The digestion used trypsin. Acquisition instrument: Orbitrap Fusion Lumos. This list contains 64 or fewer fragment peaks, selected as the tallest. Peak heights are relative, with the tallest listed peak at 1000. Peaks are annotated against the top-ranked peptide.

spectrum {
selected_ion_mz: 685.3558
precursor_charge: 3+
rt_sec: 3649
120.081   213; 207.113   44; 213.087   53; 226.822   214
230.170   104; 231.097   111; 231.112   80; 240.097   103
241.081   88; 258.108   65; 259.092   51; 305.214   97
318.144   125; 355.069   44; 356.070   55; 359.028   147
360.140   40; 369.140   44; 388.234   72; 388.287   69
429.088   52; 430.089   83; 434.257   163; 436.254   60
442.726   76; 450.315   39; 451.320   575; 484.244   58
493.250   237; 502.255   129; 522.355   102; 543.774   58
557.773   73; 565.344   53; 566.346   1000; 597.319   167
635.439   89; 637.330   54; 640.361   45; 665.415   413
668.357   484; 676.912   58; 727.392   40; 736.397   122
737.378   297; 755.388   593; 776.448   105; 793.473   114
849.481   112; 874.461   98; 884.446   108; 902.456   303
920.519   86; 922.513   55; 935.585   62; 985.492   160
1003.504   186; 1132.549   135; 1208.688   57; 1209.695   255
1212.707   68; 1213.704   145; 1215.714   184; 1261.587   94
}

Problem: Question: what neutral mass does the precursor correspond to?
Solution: The neutral mass is 2053.046 Da, from (m/z − 1.00728) × 3.

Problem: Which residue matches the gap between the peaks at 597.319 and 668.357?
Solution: The separation is 71.038, consistent with alanine (A) at residue mass 71.037.

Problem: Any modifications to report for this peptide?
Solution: Yes, list a TMTpro tag on the N-terminus, deamidation on Q7 and a TMTpro tag on K12.

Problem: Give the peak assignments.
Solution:
Imm-F: 120.08
int TQ(+0.98)-H2O: 213.09
int TQ(+0.98): 231.10
int EQ-H2O: 240.10
int Q(+0.98)E-H2O: 241.08
int EQ: 258.11
int Q(+0.98)E: 259.09
intact tag: 305.21
int TQ(+0.98)E: 360.14
y4-H2O++: 388.23
b1: 434.26
y1: 451.32
y2: 566.35
b2: 597.32
a3: 640.36
y3: 665.42
b3: 668.36
a4: 727.39
b4-H2O: 737.38
b4: 755.39
y4-NH3: 776.45
y4: 793.47
a5: 874.46
b5-H2O: 884.45
b5: 902.46
y5: 922.51
b6-H2O: 985.49
b6: 1003.50
b7: 1132.55
b8: 1261.59

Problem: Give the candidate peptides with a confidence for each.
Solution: (+304.21)-EYASFTQ(+0.98)EQVDK(+304.21)
How sure: 0.99

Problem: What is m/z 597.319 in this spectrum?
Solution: The ion at m/z 597.319 is b2, corresponding to the first 2 residues (EY), charge 1+.

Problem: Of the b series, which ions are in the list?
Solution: b1, b2, b3, b4, b5, b6, b7 and b8.

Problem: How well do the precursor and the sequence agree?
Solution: The mass error is -2.2 ppm, as the calculated m/z is 685.3573.

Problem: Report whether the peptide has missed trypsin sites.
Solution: It has none.